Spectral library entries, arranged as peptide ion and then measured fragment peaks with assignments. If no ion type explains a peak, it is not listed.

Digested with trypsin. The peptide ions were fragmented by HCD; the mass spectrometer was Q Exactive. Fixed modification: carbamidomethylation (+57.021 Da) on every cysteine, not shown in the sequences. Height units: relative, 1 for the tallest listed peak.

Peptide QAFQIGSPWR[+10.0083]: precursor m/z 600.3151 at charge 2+
```text
1. 101.072:0.25 <a(1)>
2. 120.081:1.00 <Imm-F>
3. 172.108:0.28 <a(2)>
4. 182.092:0.33 <b(2)-H2O>
5. 185.128:0.22 <y(1)>
6. 200.103:0.24 <b(2)>
7. 276.135:0.28 <internal-FQ>
8. 284.140:0.05 <internal-PW>
9. 329.161:0.07 <b(3)-H2O>
10. 330.145:0.17 <b(3)-NH3>
11. 347.171:0.28 <b(3)>
12. 457.218:0.05 <b(4)-H2O>
13. 458.207:0.13 <b(4)-NH3>
14. 468.258:0.15 <y(3)>
15. 555.286:0.06 <y(4)>
16. 591.309:0.40 <precursor-H2O++>
17. 612.313:0.79 <y(5)>
18. 725.398:0.39 <y(6)>
19. 836.425:0.13 <y(7)-NH3>
20. 853.464:0.25 <y(7)>
21. 1000.530:0.28 <y(8)>
```
Conf.: 99%